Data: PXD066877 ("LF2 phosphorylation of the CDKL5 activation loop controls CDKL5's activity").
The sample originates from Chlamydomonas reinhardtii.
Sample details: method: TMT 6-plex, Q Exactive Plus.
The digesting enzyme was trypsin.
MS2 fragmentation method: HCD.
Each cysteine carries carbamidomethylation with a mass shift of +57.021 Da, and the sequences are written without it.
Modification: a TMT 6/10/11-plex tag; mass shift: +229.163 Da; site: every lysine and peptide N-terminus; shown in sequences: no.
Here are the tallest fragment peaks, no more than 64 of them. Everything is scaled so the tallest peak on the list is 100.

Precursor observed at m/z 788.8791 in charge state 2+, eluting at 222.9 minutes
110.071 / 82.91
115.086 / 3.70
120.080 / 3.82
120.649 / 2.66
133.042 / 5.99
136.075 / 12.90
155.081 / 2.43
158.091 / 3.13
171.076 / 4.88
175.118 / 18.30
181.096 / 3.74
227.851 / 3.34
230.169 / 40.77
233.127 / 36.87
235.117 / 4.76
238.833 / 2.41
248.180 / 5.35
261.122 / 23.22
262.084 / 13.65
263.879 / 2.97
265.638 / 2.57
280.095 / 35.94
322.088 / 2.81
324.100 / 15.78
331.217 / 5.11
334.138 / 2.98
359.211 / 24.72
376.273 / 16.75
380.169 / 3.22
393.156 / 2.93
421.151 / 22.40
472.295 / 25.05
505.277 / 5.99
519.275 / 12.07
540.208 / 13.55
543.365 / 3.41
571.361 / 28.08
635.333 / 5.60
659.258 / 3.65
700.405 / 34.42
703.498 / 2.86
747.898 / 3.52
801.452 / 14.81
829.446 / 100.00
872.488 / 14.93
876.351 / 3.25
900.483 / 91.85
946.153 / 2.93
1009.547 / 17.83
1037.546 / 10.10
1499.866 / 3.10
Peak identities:
* 280.095 = y2 +CT
* 540.208 = y4 +PY
* 359.211 = b1 +E
* 472.295 = b2 +L
* 571.361 = b3 +V
* 700.405 = b4 +E
* 829.446 = b5 +E
* 900.483 = b6 +A
* 1037.546 = b7 +H
* 519.275 = b7^2+
* 262.084 = y2-H2O
* 659.258 = y5-H2O
* 331.217 = a1
* 543.365 = a3
* 801.452 = a5
* 872.488 = a6
* 1009.547 = a7
* 233.127 = internal PY-CO
* 235.117 = internal HP
* 261.122 = internal PY
* 324.100 = internal YC
* 421.151 = internal PYC
* 110.071 = imm(H)
* 133.042 = imm(C(cam))
* 136.075 = imm(Y)
* 230.169 = cleaved tag
Possible sequences:
  ELVEEAHPYCT | high, 99%
Precursor error: -0.3 ppm
Share of listed intensity explained: 86%
Bond coverage: 8 of 10